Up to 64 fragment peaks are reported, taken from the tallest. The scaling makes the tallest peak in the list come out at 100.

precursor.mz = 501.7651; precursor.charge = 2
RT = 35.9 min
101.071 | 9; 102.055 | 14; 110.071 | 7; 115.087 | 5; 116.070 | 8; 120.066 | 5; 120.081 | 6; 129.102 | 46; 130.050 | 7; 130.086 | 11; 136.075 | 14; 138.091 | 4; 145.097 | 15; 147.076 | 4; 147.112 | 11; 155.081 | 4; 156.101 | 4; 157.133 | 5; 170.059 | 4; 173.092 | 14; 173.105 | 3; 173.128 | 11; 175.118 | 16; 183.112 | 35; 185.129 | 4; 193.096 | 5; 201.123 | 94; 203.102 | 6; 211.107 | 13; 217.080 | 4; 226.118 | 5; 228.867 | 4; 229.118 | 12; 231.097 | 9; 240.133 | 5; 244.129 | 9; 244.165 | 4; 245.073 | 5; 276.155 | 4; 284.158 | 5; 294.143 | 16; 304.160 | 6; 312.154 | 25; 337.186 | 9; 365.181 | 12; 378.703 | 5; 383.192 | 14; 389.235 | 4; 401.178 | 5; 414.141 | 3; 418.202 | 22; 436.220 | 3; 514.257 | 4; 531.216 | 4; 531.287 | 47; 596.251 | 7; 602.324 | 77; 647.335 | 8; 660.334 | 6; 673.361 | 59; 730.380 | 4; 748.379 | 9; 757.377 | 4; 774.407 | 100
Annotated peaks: y1 +R (175.118) | y2 +E (304.160) | y3 +N (418.202) | y4 +L (531.287) | y5 +A (602.324) | y6 +A (673.361) | y6^2+ (337.186) | y7 +T (774.407) | b2 +EV (229.118) | y3-NH3 (401.178) | y4-NH3 (514.257) | y7-NH3 (757.377) | y7-H2O^2+ (378.703) | b2-H2O (211.107) | b3-H2O (312.154) | b4-H2O (383.192) | a1 (102.055) | a2 (201.123) | int TA-CO (145.097) | int TA-H2O (155.081) | int AL-CO (157.133) | int TA (173.092) | int AL (185.129) | int TAA-H2O (226.118) | int TAA (244.129)
Call: EVTAALNER
Conf.: 0.99
Modifications: none
Calculated mass: 1001.5142 Da
Error: +1.5 ppm
Matched intensity: 64%
Backbone bonds with an ion: 7 of 8
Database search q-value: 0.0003
Source protein: Bifunctional protein FolD (folD, A0ABX6J2A6)
Position in protein: 9-17
Precursor neutral mass: 1001.516 Da

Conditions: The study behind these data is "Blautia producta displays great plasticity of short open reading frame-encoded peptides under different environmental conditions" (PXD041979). The sample analysed here came from Blautia producta ATCC 27340 = DSM 2950. The sample: strain: DSM 2950; genome: CP039126; material: cells; time: exponential phase; medium: YCFA; extract: low-molecular-weight fraction, basic depletion (ACN/TEAB). Digestion was done with trypsin. Fragment ions were generated by HCD.